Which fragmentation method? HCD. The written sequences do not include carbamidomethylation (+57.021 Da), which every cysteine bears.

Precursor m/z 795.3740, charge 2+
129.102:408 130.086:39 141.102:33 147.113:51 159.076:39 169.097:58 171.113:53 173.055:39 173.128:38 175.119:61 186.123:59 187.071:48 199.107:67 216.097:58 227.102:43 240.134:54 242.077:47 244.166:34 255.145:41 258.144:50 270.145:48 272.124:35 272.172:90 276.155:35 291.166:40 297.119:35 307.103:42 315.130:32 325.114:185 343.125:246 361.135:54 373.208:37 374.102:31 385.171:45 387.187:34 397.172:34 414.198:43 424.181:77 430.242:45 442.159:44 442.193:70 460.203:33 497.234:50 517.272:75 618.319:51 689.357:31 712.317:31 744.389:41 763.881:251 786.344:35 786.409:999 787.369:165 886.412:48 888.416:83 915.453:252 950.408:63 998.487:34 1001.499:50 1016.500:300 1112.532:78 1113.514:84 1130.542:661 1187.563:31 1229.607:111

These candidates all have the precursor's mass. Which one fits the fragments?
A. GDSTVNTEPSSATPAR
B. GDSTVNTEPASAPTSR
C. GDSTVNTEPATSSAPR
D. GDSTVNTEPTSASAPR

Choose C, GDSTVNTEPATSSAPR. Matching the b and y ions to the spectrum gives 10 for A, 11 for B, 14 for C and 12 for D.

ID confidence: 0.99
Assigned peaks: 141.102 int PA-28 | 159.076 int SA | 169.097 int PA | 173.055 b2 | 175.119 y1 | 199.107 int EP-28 | 216.097 int NT | 227.102 int EP | 242.077 b3-18 | 255.145 y2-17 | 270.145 int PAT | 272.172 y2 | 343.125 b4-18 | 361.135 b4 | 430.242 y4 | 442.193 b5-18 | 460.203 b5 | 517.272 y5 | 618.319 y6 | 689.357 y7 | 786.409 y8 | 915.453 y9 | 998.487 y10-18 | 1016.500 y10 | 1112.532 y11-18 | 1113.514 y11-17 | 1130.542 y11 | 1229.607 y12